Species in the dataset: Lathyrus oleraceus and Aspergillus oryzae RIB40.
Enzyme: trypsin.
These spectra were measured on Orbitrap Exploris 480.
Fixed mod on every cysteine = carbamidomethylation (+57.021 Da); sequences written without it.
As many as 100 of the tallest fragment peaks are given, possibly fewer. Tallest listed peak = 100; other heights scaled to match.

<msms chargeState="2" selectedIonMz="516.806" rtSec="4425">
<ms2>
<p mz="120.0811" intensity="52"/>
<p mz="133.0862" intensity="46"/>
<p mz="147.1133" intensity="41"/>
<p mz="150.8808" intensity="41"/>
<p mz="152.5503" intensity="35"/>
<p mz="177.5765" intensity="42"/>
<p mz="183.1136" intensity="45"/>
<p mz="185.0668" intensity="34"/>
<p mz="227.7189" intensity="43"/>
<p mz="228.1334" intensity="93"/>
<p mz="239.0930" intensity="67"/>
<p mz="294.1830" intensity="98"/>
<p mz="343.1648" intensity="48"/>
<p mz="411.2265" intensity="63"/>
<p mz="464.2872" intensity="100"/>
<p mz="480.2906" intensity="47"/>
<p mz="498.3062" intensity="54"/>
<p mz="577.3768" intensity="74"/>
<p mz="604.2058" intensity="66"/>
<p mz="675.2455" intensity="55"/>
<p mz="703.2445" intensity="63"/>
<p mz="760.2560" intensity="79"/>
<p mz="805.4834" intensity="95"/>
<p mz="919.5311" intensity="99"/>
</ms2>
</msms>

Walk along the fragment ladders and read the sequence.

The 2+ precursor ion, m/z 516.806, has neutral mass 1031.597 Da.

Take water plus a proton (19.018) as the start and read the y series from the C-terminus:
y1 147.1133: +128.0955 = K
y2 294.1830: +147.0697 = F
y4 464.2872: +170.1042 = a mass that would fit A + V, or G + L/I
y5 577.3768: +113.0896 = L/I
y7 805.4834: +228.1066 = a mass that would fit D + L/I, or E + V, or M + P
y8 919.5311: +114.0477 = N
Between the last y ion and the whole peptide (MH+): 113.07 = L/I

b series from the N-terminal end, starting value H+ (1.007):
b2 228.1334: +227.1261 = a mass that would fit A + R, or L/I + N, or Q + V
b3 343.1648: +115.0314 = D

Between the cleavages of b 343.1648 and y 577.3768, by the precursor mass: 113.07 = L/I

The steps fix LNDLL{170.1042}FK, where a mass stands for residues that they leave open. Any L could be I.

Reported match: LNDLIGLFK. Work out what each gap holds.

170.1042: GL, 170.106 by calculation
Calculated mass 1031.602 Da; observed 1031.597 Da.

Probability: 0.99
Ion assignments: 120.0811 (Imm-F), 147.1133 (y1), 228.1334 (b2), 294.1830 (y2), 343.1648 (b3), 464.2872 (y4), 577.3768 (y5), 805.4834 (y7), 919.5311 (y8)